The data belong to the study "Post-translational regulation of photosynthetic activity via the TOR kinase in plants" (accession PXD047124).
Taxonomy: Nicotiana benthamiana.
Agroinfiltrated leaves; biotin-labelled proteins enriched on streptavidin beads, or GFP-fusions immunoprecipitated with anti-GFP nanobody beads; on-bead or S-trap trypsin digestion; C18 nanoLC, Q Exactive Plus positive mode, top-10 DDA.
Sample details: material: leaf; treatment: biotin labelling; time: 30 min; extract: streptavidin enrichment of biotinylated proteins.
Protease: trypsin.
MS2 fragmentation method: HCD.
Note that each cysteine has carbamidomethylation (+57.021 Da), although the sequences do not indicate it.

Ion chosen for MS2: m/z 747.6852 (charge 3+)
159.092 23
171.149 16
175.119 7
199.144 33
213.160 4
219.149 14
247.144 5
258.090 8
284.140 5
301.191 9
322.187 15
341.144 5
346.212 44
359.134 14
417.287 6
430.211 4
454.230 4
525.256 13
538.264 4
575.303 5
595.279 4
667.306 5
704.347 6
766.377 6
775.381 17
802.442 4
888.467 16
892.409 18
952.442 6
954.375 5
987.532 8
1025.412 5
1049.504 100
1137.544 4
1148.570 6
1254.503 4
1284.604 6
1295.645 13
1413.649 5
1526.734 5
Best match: LP(ox)M(ox)FGCTDATQVLAEVEEAK
Estimated confidence: 0.35
Fragment annotation: 575.303 -> y5 | 704.347 -> y6 | 775.381 -> y7 | 888.467 -> y8 | 987.532 -> y9 | 954.375 -> b8 | 1025.412 -> b9 | 1254.503 -> b11 | 199.144 -> a2